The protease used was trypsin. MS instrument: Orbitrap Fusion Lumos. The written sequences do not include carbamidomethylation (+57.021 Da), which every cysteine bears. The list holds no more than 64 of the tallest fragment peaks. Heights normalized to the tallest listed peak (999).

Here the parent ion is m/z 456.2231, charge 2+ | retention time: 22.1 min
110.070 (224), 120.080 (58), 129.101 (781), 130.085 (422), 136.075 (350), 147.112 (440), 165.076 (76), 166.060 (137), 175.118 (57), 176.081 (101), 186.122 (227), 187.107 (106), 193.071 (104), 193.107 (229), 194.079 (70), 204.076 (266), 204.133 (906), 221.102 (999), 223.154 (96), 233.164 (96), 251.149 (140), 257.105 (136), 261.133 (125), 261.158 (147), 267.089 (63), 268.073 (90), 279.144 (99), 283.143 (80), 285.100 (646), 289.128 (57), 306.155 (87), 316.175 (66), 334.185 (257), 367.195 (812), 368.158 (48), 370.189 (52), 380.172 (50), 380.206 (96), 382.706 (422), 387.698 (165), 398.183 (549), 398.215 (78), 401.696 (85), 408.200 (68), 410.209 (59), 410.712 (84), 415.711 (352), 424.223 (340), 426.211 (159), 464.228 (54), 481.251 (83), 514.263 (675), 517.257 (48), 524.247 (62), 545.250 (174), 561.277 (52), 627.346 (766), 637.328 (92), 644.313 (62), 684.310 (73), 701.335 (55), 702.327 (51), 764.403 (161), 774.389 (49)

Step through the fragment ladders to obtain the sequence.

The precursor sits at m/z 456.2231 with charge 2+, so the neutral mass is 910.432 Da.

y-ion ladder, read starting at the C-terminus, from H2O plus a proton (19.018):
y1 147.112: +128.094 = K
y2 204.133: +57.021 = G
y3 367.195: +163.062 = Y
y4 514.263: +147.068 = F
y5 627.346: +113.083 = L/I
y6 764.403: +137.057 = H
Step from the final y ion to the whole peptide (MH+): 147.04 = M(+15.99)

From a start of one proton (1.007), the b ions read from the N-terminal end:
b2 285.100: +284.093 = a gap that could be H + M(+15.99)
b3 398.183: +113.083 = L/I
b4 545.250: +147.067 = F
From the last b ion to the whole peptide (MH+ - H2O): 348.18 = a gap, left open

Calculated mass 910.437 Da; matched peptide M(ox)HIFYGK. The mass differences alone cannot distinguish L from I.

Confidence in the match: confident
Assigned peaks: {"110.070": "immonium H", "120.080": "immonium F", "129.101": "y1-H2O", "130.085": "y1-NH3", "136.075": "immonium Y", "147.112": "y1", "186.122": "y2-H2O", "187.107": "y2-NH3", "204.133": "y2", "221.102": "b2-CH4SO", "223.154": "int(HI-CO)", "233.164": "int(IF-CO)", "251.149": "int(HI)", "257.105": "a2", "261.158": "int(IF)", "267.089": "b2-H2O", "285.100": "b2", "334.185": "b3-CH4SO", "367.195": "y3", "368.158": "int(FYG)", "370.189": "a3", "380.172": "b3-H2O", "382.706": "y6++", "398.183": "b3", "398.215": "int(HIF)", "424.223": "precursor-CH4SO++", "481.251": "b4-CH4SO", "514.263": "y4", "517.257": "a4", "545.250": "b4", "561.277": "int(HIFY)", "627.346": "y5", "644.313": "b5-CH4SO", "701.335": "b6-CH4SO", "764.403": "y6"}